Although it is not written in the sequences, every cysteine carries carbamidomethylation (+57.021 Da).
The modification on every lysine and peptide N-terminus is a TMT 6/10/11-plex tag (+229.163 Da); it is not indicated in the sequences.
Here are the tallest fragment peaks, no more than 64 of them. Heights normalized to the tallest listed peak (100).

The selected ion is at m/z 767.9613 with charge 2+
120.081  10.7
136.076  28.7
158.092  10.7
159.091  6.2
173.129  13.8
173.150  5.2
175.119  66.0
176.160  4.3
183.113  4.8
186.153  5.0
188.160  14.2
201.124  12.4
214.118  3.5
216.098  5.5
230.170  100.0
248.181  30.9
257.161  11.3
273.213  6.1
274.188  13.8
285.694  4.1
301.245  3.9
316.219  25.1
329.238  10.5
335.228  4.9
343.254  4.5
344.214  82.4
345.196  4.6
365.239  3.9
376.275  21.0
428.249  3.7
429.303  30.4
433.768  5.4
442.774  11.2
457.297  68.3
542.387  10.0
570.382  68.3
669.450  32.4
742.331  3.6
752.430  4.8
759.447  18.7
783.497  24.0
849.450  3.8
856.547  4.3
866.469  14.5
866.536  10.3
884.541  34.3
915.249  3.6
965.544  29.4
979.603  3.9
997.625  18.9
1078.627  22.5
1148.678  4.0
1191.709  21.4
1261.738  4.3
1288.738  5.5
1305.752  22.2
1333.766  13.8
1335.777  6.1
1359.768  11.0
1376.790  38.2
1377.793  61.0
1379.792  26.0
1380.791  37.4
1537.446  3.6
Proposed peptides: {"NLLVNTLYTVR": "99%"}
Modifications: only the fixed ones | Share of listed intensity explained: 67% | Source protein: Sortilin-related receptor (SORL1, Q92673)
Ions assigned:
136.076  imm. Y
158.092  y1-NH3
173.129  int TV-CO
175.119  y1
183.113  int TV-H2O
201.124  int TV
214.118  int VN
216.098  int NT
230.170  tag ion
257.161  y2-NH3
274.188  y2
316.219  a1
344.214  b1
428.249  int LVNT
429.303  a2
457.297  b2
542.387  a3
570.382  b3
669.450  b4
752.430  y6
759.447  parent-NH3^2+
783.497  b5
849.450  y7-NH3
856.547  a6
866.469  y7
866.536  b6-H2O
884.541  b6
965.544  y8
997.625  b7
1078.627  y9
1191.709  y10
1261.738  b9

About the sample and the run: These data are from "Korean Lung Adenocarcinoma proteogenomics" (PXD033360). Sample from Homo sapiens. Sample conditions: material: lung tissue; clinical group: never-smoker lung adenocarcinoma without EGFR or ALK alteration; extract: tryptic peptides, high-pH reversed-phase fraction, global proteome; fraction: 3. Protease for the digest: trypsin. MS instrument: Q Exactive | fragmentation: HCD.